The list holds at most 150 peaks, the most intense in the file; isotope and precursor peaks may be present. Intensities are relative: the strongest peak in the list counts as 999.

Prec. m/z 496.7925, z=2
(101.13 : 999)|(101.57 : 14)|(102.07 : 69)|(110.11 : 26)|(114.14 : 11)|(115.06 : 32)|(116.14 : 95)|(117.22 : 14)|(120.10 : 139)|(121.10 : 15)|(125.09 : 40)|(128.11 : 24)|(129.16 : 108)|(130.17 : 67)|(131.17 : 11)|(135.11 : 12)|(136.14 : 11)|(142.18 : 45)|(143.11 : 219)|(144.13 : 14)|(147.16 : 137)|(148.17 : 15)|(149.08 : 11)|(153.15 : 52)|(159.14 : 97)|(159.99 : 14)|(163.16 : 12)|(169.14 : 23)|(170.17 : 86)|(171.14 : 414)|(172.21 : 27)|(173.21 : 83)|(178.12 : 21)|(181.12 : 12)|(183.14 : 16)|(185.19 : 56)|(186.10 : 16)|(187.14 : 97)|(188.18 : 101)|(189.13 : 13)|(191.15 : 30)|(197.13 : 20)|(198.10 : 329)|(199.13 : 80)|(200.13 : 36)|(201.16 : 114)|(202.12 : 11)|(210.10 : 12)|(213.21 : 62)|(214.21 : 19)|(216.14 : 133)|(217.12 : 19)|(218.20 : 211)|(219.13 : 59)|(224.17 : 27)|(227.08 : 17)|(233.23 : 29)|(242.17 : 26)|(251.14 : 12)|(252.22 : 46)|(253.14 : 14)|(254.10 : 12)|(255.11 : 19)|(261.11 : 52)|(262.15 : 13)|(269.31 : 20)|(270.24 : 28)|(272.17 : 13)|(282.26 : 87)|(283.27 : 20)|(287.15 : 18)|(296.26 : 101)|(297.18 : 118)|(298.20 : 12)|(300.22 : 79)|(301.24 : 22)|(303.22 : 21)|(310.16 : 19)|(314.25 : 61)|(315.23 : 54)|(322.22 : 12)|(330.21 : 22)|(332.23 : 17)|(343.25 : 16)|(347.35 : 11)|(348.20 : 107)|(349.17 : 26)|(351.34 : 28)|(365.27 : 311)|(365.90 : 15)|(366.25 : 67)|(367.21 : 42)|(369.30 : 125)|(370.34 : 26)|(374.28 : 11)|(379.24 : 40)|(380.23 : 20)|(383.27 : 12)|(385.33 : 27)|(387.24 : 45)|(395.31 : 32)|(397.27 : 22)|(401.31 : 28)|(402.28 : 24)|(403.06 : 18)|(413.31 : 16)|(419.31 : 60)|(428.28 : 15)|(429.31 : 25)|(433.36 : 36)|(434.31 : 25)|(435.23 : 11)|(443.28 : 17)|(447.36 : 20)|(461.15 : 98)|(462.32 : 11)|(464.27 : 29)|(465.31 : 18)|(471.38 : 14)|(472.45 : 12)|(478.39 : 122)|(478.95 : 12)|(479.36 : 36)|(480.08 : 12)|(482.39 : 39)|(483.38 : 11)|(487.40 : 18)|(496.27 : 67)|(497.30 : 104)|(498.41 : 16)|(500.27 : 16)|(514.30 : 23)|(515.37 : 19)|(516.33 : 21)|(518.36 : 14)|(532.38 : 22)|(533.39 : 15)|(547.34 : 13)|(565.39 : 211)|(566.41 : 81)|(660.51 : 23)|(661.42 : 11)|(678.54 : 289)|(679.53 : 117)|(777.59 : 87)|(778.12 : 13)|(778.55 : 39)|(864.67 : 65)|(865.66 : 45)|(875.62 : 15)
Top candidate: [+57.0215]-ASVISLFAK
Match probability: 40%
Also possible: [+57.0215]-ASVLSLFAK (40%)
Leucine and isoleucine cannot be told apart here.
Measured neutral mass: 991.570 Da
Annotation under the best match: 101.13 [a1]; 120.10 [imm. F]; 129.16 [b1]; 147.16 [y1]; 188.18 [a2]; 198.10 [b2-H2O]; 201.16 [y2-NH3]; 216.14 [b2]; 218.20 [y2]; 297.18 [b3-H2O]; 315.23 [b3]; 348.20 [y3-NH3]; 365.27 [y3]; 478.39 [y4]; 565.39 [y5]; 566.41 [y5+i]; 660.51 [y6-H2O]; 678.54 [y6]; 679.53 [y6+i]; 777.59 [y7]; 864.67 [y8]; 865.66 [y8+i]

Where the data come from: The proteins underwent trypsin digestion. Ion dissociation was performed by HCD. Fragment m/z values are accurate only to about 0.5.